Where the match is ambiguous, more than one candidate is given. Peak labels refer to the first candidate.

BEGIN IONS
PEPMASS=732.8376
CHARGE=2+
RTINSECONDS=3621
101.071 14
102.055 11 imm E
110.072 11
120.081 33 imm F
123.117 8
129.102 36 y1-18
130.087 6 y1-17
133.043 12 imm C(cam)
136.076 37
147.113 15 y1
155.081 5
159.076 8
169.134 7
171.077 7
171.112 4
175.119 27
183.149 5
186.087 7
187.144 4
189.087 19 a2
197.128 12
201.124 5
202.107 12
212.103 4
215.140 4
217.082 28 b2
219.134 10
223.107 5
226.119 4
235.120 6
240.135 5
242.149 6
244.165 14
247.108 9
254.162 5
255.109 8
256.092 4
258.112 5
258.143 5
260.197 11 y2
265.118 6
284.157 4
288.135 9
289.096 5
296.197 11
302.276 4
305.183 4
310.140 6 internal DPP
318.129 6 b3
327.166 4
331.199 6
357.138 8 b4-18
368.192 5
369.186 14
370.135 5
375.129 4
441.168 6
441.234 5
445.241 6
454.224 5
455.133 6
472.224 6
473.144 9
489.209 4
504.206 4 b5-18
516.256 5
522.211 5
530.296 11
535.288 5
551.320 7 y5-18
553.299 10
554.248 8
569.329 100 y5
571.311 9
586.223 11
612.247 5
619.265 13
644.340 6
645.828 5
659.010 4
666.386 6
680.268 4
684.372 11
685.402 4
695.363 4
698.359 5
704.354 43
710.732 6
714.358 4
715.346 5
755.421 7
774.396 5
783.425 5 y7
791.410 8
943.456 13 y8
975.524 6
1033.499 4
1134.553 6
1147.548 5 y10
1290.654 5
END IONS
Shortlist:
- SETGFC(+57.02)VDPPDLK, probability 99%
PTMs: carbamidomethylation on C6
Chemical formula: C63H97N15O23S
Mass error: +0.3 ppm
Share of listed intensity explained: 34%
Backbone bonds with an ion: 7 of 12
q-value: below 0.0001
Protein match: Thylakoid lumen 15.0 kDa protein (oec?, D8LD75)
Position in protein: 242-254
Species: Ectocarpus siliculosus

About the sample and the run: The sample was prepared from Ectocarpus siliculosus. Sample details: strain: Ec32; material: histones from isolated nuclei; extract: acid-extracted histones, SDS-PAGE gel band, protease digest. The digest was prepared with trypsin. Mass spectrometer: Q Exactive HF-X. Fragmentation method: HCD.